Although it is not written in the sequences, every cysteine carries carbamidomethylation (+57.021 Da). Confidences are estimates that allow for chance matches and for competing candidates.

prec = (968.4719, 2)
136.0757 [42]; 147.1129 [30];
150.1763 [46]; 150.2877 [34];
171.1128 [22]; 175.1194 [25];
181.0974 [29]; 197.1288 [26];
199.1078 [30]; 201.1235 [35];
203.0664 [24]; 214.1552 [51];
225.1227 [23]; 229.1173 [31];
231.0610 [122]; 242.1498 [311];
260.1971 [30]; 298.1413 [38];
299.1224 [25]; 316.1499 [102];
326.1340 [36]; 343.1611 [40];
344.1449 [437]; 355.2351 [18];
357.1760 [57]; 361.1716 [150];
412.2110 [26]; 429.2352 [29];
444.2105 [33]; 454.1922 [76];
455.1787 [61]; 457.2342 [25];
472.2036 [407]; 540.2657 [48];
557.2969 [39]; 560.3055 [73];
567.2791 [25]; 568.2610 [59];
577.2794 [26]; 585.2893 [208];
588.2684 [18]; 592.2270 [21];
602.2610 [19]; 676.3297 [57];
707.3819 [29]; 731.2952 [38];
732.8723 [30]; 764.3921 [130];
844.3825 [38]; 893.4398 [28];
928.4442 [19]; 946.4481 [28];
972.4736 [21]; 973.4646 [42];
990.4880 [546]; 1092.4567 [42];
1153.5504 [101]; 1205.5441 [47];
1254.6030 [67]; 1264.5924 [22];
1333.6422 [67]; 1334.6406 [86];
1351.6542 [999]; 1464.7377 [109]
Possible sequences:
1) DDLQLPTYPEGFGNEIK (99%)
Modified residues: none
Elemental formula: C87H130N20O30
Theoretical neutral mass: 1934.9262 Da
Precursor error: +1.6 ppm
Matched intensity: 86%
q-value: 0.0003
Protein's organism: Ectocarpus siliculosus
Neutral mass: 1934.929 Da
Residues whose order the peaks leave open: G11-F12, G13-E15
Fragment ions:
136.0757 [42] [imm. Y]; 147.1129 [30] [y1];
150.1763 [46] [?]; 150.2877 [34] [?];
171.1128 [22] [PT-CO internal]; 175.1194 [25] [?];
181.0974 [29] [PT-H2O internal]; 197.1288 [26] [?];
199.1078 [30] [PT internal]; 201.1235 [35] [DL-CO internal];
203.0664 [24] [a2]; 214.1552 [51] [LQ-CO internal];
225.1227 [23] [?]; 229.1173 [31] [DL internal];
231.0610 [122] [b2]; 242.1498 [311] [LQ internal];
260.1971 [30] [y2]; 298.1413 [38] [?];
299.1224 [25] [?]; 316.1499 [102] [a3];
326.1340 [36] [b3-H2O]; 343.1611 [40] [?];
344.1449 [437] [b3]; 355.2351 [18] [LQL internal];
357.1760 [57] [DLQ internal]; 361.1716 [150] [?];
412.2110 [26] [?]; 429.2352 [29] [?];
444.2105 [33] [a4]; 454.1922 [76] [b4-H2O];
455.1787 [61] [b4-NH3]; 457.2342 [25] [?];
472.2036 [407] [b4]; 540.2657 [48] [?];
557.2969 [39] [a5]; 560.3055 [73] [y5];
567.2791 [25] [b5-H2O]; 568.2610 [59] [b5-NH3];
577.2794 [26] [y10++]; 585.2893 [208] [b5];
588.2684 [18] [PTYPE internal]; 592.2270 [21] [?];
602.2610 [19] [PEGFGN internal]; 676.3297 [57] [y12++];
707.3819 [29] [?]; 731.2952 [38] [?];
732.8723 [30] [y13++]; 764.3921 [130] [y7];
844.3825 [38] [?]; 893.4398 [28] [y8];
928.4442 [19] [b8-H2O]; 946.4481 [28] [b8];
972.4736 [21] [y9-H2O]; 973.4646 [42] [y9-NH3];
990.4880 [546] [y9]; 1092.4567 [42] [?];
1153.5504 [101] [y10]; 1205.5441 [47] [?];
1254.6030 [67] [y11]; 1264.5924 [22] [?];
1333.6422 [67] [y12-H2O]; 1334.6406 [86] [y12-H2O 13C];
1351.6542 [999] [y12]; 1464.7377 [109] [y13]

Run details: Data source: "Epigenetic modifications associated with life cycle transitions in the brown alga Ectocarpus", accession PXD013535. The sample derives from Ectocarpus siliculosus. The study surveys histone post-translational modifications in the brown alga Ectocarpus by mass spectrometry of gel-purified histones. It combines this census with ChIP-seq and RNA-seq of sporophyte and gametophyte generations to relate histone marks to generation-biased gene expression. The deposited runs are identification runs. Sample details: strain: Ec32; material: histones from isolated nuclei; extract: acid-extracted histones, SDS-PAGE gel band, protease digest. The protease used was trypsin. The instrument in this experiment was Q Exactive HF-X; ions were fragmented by HCD.